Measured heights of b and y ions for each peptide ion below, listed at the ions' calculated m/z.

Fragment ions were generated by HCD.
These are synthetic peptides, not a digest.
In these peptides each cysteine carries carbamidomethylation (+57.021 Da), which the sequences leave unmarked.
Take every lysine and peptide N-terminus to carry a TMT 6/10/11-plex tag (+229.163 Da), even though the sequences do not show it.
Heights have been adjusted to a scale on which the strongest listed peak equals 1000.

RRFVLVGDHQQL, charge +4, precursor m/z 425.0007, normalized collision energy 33
132.102 80 [y1]
181.462 10 [b2+++]
230.485 20 [b3+++]
260.160 10 [y2]
263.508 50 [b4+++]
271.690 20 [b2++]
301.203 100 [b5+++]
334.225 40 [b6+++]
345.224 10 [b3++]
388.219 90 [y3]
391.575 550 [b8+++]
394.758 60 [b4++]
451.300 130 [b5++]
479.947 190 [b10+++]
500.835 20 [b6++]
522.634 30 [b11+++]
529.345 50 [b7++]
586.859 1000 [b8++]
655.388 150 [b9++]
719.417 30 [b10++]

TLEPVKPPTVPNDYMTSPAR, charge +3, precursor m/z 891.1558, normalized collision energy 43
175.119 280 [y1]
246.156 20 [y2]
331.218 720 [b1]
343.209 190 [y3]
430.241 140 [y4]
444.302 520 [b2]
531.289 90 [y5]
563.865 550 [b6++]
573.345 1000 [b3]
612.392 60 [b7++]
662.329 70 [y6]
670.397 230 [b4]
711.442 140 [b9++]
760.976 60 [b10++]
769.466 210 [b5]
825.392 690 [y7]
924.038 50 [b13++]
940.419 70 [y8]
1054.462 60 [y9]
1126.724 60 [b6]
1151.515 370 [y10]
1250.583 50 [y11]
1351.631 50 [y12]
1448.684 80 [y13]
1545.737 220 [y14]

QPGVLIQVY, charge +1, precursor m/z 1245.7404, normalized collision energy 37
182.081 30 [y1]
358.229 1000 [b1]
409.208 10 [y3]
455.282 50 [b2]
512.303 310 [b3]
611.371 640 [b4]
724.456 530 [b5]
837.540 190 [b6]
965.598 120 [b7]
1064.667 20 [b8]

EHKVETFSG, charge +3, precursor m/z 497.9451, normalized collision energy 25
163.071 420 [y2]
248.639 20 [b2++]
310.140 90 [y3]
411.187 30 [y4]
427.268 140 [b3++]
476.803 260 [b4++]
498.782 540 [y7++]
540.230 20 [y5]
541.324 570 [b5++]
567.311 20 [y8++]
591.848 1000 [b6++]
665.382 870 [b7++]
708.898 30 [b8++]

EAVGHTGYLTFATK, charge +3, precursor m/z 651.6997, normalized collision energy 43
359.213 160 [b1]
362.203 410 [b5++]
376.276 460 [y1]
412.727 320 [b6++]
430.250 320 [b2]
441.238 480 [b7++]
477.323 450 [y2]
522.769 240 [b8++]
529.318 340 [b3]
548.361 530 [y3]
586.340 1000 [b4]
695.429 400 [y4]
723.399 120 [b5]
796.477 290 [y5]
909.561 80 [y6]

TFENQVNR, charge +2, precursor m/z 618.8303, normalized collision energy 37
175.119 940 [y1]
289.162 110 [y2]
331.218 280 [b1]
388.230 100 [y3]
478.286 430 [b2]
516.289 90 [y4]
607.329 680 [b3]
630.332 500 [y5]
721.372 630 [b4]
759.374 250 [y6]
849.430 1000 [b5]
906.443 590 [y7]
948.499 280 [b6]

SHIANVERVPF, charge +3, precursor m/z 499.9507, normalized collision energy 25
227.634 67 [b2++]
263.139 200 [y2]
284.176 400 [b3++]
319.695 467 [b4++]
376.716 333 [b5++]
426.250 133 [b6++]
454.261 1000 [b2]
567.345 67 [b3]
568.822 67 [b8++]
618.357 200 [b9++]
647.351 267 [y5]
746.420 133 [y6]
860.462 400 [y7]
931.500 267 [y8]

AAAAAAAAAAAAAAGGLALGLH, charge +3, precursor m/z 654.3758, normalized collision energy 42
156.077 1000 [y1]
269.161 156 [y2]
301.207 44 [b1]
326.182 333 [y3]
439.266 222 [y4]
510.303 133 [y5]
514.319 200 [b4]
585.356 578 [b5]
656.393 711 [b6]
680.409 67 [y7]
727.430 356 [b7]
737.430 156 [y8]
798.467 156 [b8]
808.468 111 [y9]
879.505 67 [y10]
950.542 67 [y11]

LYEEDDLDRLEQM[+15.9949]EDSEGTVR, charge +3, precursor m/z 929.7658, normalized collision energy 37
175.119 620 [y1]
274.187 90 [y2]
343.254 500 [b1]
375.235 40 [y3]
432.257 500 [y4]
506.318 230 [b2]
561.299 90 [y5]
635.360 280 [b3]
648.331 1000 [y6]
689.838 180 [b9++]
746.380 70 [b10++]
763.358 200 [y7]
764.403 180 [b4]
783.365 70 [y13++]
810.901 320 [b11++]
874.931 170 [b12++]
879.430 410 [b5]
892.401 180 [y8]
897.420 100 [y15++]
954.934 40 [y16++]
994.457 690 [b6]
1012.447 10 [y17++]
1012.970 20 [b14++]
1070.483 90 [b15++]
1076.969 10 [y18++]
1107.541 110 [b7]
1167.495 20 [y10]
1178.520 20 [b17++]
1207.031 20 [b18++]
1222.568 280 [b8]
1223.022 20 [y20++]
1307.089 20 [b20++]
1409.621 10 [y12]

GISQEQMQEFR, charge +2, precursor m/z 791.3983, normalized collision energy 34
175.119 580 [y1]
287.192 400 [b1]
322.187 1000 [y2]
400.276 510 [b2]
451.230 90 [y3]
487.308 200 [b3]
579.289 80 [y4]
615.366 290 [b4]
710.329 140 [y5]
744.409 550 [b5]
838.388 360 [y6]
872.468 670 [b6]
967.430 150 [y7]
1003.508 370 [b7]
1095.489 100 [y8]
1131.567 290 [b8]
1182.521 530 [y9]
1260.609 440 [b9]
1295.605 140 [y10]
1407.678 170 [b10]

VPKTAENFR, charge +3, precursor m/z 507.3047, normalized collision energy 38
175.119 260 [y1]
322.187 30 [y2]
329.239 420 [b1]
392.278 70 [b3++]
436.230 110 [y3]
442.802 70 [b4++]
478.321 120 [b5++]
542.842 230 [b6++]
547.811 30 [y7++]
565.273 10 [y4]
596.338 1000 [y8++]
599.863 230 [b7++]
636.310 30 [y5]
673.398 70 [b8++]
737.358 40 [y6]
1191.668 20 [y8]